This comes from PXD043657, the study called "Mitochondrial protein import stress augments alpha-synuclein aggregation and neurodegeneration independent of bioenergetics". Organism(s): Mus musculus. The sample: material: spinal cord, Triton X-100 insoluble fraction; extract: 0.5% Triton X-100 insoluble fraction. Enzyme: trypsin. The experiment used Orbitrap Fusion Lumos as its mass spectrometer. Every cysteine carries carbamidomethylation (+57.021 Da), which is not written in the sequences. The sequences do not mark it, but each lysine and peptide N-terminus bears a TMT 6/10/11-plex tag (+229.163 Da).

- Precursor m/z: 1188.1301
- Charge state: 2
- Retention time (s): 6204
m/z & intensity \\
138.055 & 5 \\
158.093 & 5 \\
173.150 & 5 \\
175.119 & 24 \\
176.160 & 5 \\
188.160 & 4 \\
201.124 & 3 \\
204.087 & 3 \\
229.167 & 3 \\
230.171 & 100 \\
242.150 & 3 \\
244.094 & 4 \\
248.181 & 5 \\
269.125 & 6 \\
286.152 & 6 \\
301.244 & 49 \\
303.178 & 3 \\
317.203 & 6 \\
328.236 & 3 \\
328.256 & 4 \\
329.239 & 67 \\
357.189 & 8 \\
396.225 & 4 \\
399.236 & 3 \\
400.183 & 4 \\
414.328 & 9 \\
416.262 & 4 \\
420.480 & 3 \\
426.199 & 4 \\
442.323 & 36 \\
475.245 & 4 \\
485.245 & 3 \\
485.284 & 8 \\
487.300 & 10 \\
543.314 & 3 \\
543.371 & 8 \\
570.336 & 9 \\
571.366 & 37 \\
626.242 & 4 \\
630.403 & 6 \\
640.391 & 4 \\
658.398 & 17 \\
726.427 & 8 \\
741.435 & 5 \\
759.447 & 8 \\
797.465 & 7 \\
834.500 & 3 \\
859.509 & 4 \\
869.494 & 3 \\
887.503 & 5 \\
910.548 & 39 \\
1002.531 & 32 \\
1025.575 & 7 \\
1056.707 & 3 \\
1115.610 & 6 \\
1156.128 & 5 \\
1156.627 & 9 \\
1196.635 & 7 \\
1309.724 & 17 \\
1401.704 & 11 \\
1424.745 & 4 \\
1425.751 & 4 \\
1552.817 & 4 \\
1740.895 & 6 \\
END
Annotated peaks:
| m/z | ion |
|---|---|
| 175.119 | y1 |
| 303.178 | y2 |
| 416.262 | y3 |
| 487.300 | y4 |
| 329.239 | b1 |
| 442.323 | b2 |
| 571.366 | b3 |
| 658.398 | b4 |
| 759.447 | b5 |
| 887.503 | b6 |
| 1002.531 | b7 |
| 1115.610 | b8 |
| 1401.704 | b11 |
| 158.093 | y1-17 |
| 286.152 | y2-17 |
| 399.236 | y3-17 |
| 570.336 | y5-64 |
| 726.427 | y7-64 |
| 797.465 | y8-64 |
| 910.548 | y9-64 |
| 1025.575 | y10-64 |
| 1196.635 | y12-64 |
| 1309.724 | y13-64 |
| 1424.745 | y14-64 |
| 1552.817 | y15-64 |
| 1740.895 | y17-64 |
| 640.391 | b4-18 |
| 741.435 | b5-18 |
| 869.494 | b6-18 |
| 301.244 | a1 |
| 414.328 | a2 |
| 543.371 | a3 |
| 630.403 | a4 |
| 859.509 | a6 |
| 1156.128 | parent-64^2 |
| 242.150 | internal-LQ |
| 244.094 | internal-QD |
| 400.183 | internal-DLGN |
| 230.171 | tag ion |
| 1156.627 | parent-64^2+i |
| 1425.751 | y14-64+i |
Leading candidate: VIESTQDLGNDLAGVM(ox)ALQR
Estimated confidence: confident
Alternatives: nothing close
Modified residues: oxidation on M16; Elemental formula: C97[13C]4H172N27[15N]O35S; Calculated mass: 2374.2365 Da; Share of listed intensity explained: 86%; Bond coverage: 13 of 19; Order not shown by the fragments: G9-D11, L12-M16